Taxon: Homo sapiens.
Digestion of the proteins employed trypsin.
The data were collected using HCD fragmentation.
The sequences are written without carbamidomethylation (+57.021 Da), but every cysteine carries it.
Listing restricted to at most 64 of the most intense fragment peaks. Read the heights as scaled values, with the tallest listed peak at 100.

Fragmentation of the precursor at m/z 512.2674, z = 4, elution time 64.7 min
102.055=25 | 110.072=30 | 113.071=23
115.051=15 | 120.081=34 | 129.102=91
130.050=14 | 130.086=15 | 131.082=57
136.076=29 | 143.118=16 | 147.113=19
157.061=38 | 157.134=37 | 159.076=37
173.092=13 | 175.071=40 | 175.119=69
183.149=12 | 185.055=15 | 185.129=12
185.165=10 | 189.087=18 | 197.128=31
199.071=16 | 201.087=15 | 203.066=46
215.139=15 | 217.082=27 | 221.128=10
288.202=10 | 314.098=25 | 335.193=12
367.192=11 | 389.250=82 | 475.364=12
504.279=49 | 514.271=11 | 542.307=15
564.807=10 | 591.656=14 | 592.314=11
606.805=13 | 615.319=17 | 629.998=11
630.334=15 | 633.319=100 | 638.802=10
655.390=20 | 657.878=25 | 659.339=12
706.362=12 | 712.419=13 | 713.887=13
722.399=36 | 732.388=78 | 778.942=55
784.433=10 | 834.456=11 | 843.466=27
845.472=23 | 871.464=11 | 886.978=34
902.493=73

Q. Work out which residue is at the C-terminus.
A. R (arginine).

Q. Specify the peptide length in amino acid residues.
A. It has 18 residues.

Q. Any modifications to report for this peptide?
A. No, there is none to report.

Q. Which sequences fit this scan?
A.
1. ASDSELERQKGLVEDTLR 99%

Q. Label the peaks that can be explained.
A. y5+ (633.319), y3+ (389.250), y6+ (732.388), y8+ (902.493), y1+ (175.119), a2+ (131.082), y13++ (778.942), y4+ (504.279), int(SD) (203.066), int(SD-CO) (175.071), b2+ (159.076), y12++ (722.399), y15++ (886.978), int(TL-H2O) (197.128), y14++ (843.466), int(SE) (217.082), y11++ (657.878), Imm-E (102.055), y7+ (845.472), int(SE-CO) (189.087), int(SE-H2O) (199.071), int(SD-H2O) (185.055), int(ERQK) (542.307), int(TL) (215.139), y16+++ 13C (630.334), y15+++ (591.656), y12-NH3++ (713.887), y16+++ (629.998), y14-H2O++ (834.456), y2+ (288.202)

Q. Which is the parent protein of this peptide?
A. Plectin (PLEC, Q15149), residues 2038 to 2055.

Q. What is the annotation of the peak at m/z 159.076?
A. The peak at m/z 159.076 comes from b2+, that is, the first 2 residues (AS), charge 1+.

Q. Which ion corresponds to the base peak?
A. mz=633.319; ion=y5+; description=the last 5 residues (EDTLR), charge 1+

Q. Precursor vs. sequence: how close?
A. Calc. m/z 512.2670, error +0.8 ppm.